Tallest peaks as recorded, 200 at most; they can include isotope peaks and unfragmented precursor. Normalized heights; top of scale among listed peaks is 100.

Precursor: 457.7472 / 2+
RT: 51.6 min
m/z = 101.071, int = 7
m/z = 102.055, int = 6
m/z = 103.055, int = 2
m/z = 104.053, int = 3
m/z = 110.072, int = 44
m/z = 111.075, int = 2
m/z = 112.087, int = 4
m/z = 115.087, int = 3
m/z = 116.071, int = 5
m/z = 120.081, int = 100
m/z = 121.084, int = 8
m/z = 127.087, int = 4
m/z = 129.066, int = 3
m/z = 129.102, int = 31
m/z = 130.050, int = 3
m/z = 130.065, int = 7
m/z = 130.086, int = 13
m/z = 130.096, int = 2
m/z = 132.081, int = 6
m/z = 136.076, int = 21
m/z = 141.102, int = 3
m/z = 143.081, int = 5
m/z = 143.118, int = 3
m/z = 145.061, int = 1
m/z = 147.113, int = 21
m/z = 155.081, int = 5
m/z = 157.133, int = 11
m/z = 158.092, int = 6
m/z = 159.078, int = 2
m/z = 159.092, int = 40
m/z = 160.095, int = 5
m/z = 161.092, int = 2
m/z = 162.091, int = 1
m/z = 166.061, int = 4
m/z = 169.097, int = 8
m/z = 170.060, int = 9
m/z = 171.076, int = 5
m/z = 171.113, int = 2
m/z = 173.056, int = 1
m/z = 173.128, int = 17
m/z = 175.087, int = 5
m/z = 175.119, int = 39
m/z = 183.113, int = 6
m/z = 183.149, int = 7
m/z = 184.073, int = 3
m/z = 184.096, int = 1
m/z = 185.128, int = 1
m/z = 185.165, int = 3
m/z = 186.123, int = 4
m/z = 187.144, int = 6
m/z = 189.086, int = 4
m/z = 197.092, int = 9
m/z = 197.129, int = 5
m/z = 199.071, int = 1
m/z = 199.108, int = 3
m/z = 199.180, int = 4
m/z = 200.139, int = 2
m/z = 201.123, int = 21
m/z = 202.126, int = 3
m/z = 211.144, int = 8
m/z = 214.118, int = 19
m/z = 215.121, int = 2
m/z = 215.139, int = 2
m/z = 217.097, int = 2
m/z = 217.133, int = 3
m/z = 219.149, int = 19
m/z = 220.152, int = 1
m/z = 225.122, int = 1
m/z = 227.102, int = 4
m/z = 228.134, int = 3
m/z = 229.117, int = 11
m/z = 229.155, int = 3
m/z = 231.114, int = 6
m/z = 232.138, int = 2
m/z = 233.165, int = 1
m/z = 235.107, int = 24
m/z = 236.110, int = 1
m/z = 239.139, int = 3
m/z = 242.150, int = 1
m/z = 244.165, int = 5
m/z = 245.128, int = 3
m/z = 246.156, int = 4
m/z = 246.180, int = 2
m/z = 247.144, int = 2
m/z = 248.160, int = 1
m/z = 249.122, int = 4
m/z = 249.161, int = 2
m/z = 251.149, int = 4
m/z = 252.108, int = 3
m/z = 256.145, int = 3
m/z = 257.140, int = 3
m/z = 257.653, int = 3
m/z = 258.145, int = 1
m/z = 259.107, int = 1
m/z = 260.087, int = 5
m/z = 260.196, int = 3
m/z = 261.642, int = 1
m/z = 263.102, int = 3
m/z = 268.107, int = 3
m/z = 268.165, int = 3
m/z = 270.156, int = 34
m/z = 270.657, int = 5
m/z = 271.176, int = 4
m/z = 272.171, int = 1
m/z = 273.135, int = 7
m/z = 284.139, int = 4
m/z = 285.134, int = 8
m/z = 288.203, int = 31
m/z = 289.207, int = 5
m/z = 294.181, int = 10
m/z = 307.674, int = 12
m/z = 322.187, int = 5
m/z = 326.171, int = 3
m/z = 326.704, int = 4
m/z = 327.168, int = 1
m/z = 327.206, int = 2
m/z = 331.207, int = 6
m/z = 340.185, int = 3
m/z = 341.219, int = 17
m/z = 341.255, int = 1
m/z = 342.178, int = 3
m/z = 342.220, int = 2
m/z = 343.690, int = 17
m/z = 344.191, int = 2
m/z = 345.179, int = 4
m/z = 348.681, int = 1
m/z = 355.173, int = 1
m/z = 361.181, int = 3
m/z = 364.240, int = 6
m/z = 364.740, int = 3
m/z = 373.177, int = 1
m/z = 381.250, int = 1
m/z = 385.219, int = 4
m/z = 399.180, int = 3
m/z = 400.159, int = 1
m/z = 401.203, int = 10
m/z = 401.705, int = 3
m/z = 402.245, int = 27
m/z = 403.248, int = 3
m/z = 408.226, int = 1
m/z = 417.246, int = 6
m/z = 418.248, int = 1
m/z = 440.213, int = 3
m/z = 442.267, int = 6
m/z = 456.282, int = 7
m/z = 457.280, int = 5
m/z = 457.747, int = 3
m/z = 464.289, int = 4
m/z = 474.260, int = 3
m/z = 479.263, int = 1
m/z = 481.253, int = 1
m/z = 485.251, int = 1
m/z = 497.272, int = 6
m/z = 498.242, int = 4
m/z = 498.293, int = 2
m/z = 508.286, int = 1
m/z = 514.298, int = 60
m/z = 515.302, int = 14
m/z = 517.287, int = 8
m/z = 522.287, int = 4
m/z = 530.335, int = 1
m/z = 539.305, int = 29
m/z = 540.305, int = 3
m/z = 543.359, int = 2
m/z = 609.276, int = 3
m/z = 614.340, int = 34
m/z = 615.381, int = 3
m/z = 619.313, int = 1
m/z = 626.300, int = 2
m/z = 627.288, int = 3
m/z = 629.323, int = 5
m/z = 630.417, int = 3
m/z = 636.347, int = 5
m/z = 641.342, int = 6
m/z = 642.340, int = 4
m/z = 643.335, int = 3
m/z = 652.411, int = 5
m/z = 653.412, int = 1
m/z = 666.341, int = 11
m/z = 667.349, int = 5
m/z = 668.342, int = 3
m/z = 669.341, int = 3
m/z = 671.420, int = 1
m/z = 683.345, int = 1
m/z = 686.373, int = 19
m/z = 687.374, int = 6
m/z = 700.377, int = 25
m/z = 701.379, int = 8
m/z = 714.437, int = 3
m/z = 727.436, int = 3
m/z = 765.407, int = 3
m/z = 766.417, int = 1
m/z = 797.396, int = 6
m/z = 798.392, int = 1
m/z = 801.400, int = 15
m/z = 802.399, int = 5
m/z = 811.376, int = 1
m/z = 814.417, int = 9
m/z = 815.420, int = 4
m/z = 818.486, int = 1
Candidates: {"LDFHNIR": "99%"}
Mods: none
Molecular formula: C41H63N13O11
Calculated monoisotopic mass: 913.4770 Da
Precursor error: +3.1 ppm
From protein: Small ribosomal subunit protein eS17 (RpS17, P17704)
Organism: Drosophila melanogaster
Neutral mass: 913.480 Da
Termini: one end was not made by the enzyme
Fragment matches: 110.072 [imm(H)] | 111.075 [imm(H) isotope] | 112.087 [imm(R-NH3)] | 120.081 [imm(F)] | 121.084 [imm(F) isotope] | 158.092 [y1-NH3] | 175.119 [y1] | 201.123 [a2] | 202.126 [a2 isotope] | 229.117 [b2] | 261.642 [y4-NH3++] | 270.156 [y4++] | 270.657 [y4++ isotope] | 271.176 [y2-NH3] | 288.203 [y2] | 289.207 [y2 isotope] | 343.690 [y5++] | 344.191 [y5++ isotope] | 385.219 [y3-NH3] | 399.180 [internal FHN] | 400.159 [internal DFH] | 401.203 [y6++] | 401.705 [y6++ isotope] | 402.245 [y3] | 403.248 [y3 isotope] | 457.747 [p++] | 539.305 [y4] | 540.305 [y4 isotope] | 609.276 [b5-H2O] | 627.288 [b5] | 669.341 [y5-NH3] | 686.373 [y5] | 687.374 [y5 isotope] | 801.400 [y6] | 802.399 [y6 isotope]

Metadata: Sample: Drosophila melanogaster. Digest: trypsin. Recorded with HCD fragmentation (instrument: Q Exactive).